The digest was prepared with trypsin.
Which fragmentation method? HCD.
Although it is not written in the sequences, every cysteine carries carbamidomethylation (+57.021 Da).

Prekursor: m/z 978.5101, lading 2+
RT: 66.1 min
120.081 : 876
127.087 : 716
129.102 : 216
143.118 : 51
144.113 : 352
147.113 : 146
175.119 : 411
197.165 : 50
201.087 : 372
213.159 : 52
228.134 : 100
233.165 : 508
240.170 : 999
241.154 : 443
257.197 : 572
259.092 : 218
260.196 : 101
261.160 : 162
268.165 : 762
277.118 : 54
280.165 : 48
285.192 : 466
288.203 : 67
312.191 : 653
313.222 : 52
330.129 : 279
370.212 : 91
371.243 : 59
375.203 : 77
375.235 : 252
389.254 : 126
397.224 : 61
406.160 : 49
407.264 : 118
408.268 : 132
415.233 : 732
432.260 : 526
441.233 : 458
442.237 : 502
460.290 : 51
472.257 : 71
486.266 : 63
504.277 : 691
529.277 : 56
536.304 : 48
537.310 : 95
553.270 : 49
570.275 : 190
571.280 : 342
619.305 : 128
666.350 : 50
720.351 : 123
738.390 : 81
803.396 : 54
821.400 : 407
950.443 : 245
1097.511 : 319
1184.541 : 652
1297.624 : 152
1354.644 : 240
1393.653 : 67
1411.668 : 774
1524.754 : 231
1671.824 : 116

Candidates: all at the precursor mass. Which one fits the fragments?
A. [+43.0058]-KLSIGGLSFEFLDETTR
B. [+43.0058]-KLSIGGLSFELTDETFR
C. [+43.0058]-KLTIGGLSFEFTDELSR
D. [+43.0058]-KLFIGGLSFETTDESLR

D; [+43.0058]-KLFIGGLSFETTDESLR.

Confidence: high, 99%
Fragment ions: 175.119 = y1, 288.203 = y2, 375.235 = y3, 504.277 = y4, 619.305 = y5, 720.351 = y6, 821.400 = y7, 950.443 = y8, 1097.511 = y9, 1184.541 = y10, 1297.624 = y11, 1354.644 = y12, 1411.668 = y13, 1524.754 = y14, 1671.824 = y15, 285.192 = b2, 432.260 = b3, 486.266 = y4-18, 803.396 = y7-18, 1393.653 = y13-18, 268.165 = b2-17, 415.233 = b3-17, 144.113 = a1, 257.197 = a2, 228.134 = int. IGG, 233.165 = int. LF-28, 261.160 = int. LF, 277.118 = int. FE, 375.203 = int. FIGG, 120.081 = immonium F